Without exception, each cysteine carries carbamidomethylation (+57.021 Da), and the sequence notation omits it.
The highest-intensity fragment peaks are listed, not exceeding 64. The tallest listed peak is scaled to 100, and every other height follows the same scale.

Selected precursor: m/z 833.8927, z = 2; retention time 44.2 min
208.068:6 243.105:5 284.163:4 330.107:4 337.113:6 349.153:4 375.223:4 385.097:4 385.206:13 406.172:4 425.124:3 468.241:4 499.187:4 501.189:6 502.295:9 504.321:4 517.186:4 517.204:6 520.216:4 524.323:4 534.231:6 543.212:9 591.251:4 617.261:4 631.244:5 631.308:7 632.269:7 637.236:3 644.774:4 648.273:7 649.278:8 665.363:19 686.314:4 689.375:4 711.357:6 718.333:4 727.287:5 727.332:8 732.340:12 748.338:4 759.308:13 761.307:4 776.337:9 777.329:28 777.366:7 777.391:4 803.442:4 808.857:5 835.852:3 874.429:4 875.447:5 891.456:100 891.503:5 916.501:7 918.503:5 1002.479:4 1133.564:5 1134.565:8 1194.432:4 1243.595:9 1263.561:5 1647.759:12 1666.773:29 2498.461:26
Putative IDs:
1. NAGYQNQPEYQNLK (prob. 0.99)
Modifications: none
Chemical formula: C72H107N21O25
Monoisotopic mass: 1665.7747 Da
Explained intensity: 52%
Backbone bonds with an ion: 7 of 13
From protein: Protein transport protein sec23-1 (sec231, O74873)
Residues: 664-677
Organism: Schizosaccharomyces pombe
Residues the ladder does not order: N1-G3, P8-E9, Q11-K14
Peak identities: {"502.295": "y4", "665.363": "y5 +Y", "891.456": "y7 +PE", "1133.564": "y9 +NQ", "631.308": "y10(2+) +Q", "243.105": "b3 +NAG", "406.172": "b4 +Y", "534.231": "b5 +Q", "648.273": "b6 +N", "776.337": "b7 +Q", "777.366": "y6-NH3", "874.429": "y7-NH3", "1002.479": "y8-NH3", "1243.595": "y10-H2O", "732.340": "y12-H2O(2+)", "517.204": "b5-NH3", "631.244": "b6-NH3", "759.308": "b7-NH3", "748.338": "a7", "1666.773": "parent", "349.153": "int. GYQ", "632.269": "int. PEYQN"}

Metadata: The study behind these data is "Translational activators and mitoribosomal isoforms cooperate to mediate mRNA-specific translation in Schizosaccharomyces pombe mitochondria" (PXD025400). The sample under study is from Schizosaccharomyces pombe 927. Experimental condition: material: mitochondria; extract: anti-cMyc immunoprecipitate. Proteolysis: trypsin. Analysis was carried out on timsTOF Pro.